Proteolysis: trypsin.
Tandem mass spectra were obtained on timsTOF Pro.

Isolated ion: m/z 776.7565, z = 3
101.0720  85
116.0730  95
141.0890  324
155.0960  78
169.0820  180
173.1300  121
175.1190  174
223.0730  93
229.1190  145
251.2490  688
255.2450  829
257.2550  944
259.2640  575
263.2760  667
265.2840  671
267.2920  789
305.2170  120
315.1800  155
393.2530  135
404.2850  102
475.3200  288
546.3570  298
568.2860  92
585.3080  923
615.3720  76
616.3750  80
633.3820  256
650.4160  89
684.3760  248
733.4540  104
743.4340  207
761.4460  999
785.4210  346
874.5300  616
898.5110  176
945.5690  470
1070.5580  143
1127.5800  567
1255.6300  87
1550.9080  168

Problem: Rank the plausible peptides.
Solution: (tmtpro)-VAASQLAQQGGDLTVPAGGQR - secure

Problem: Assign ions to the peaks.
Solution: Q immonium (101.0720), y1+ (175.1190), internal DL (229.1190), b1+ (404.2850), b2+ (475.3200), b3+ (546.3570), y6-NH3+ (568.2860), y6+ (585.3080), b4-H2O+ (615.3720), b4+ (633.3820), y7+ (684.3760), a5+ (733.4540), b5-H2O+ (743.4340), b5+ (761.4460), y8+ (785.4210), b6+ (874.5300), y9+ (898.5110), b7+ (945.5690), y11+ (1070.5580), y12+ (1127.5800), y13+ (1255.6300)

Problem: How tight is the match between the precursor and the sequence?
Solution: Since the calculated m/z is 776.7579, the error works out to -1.8 ppm.

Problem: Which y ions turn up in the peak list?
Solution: y1, y6, y7, y8, y9, y11, y12 and y13.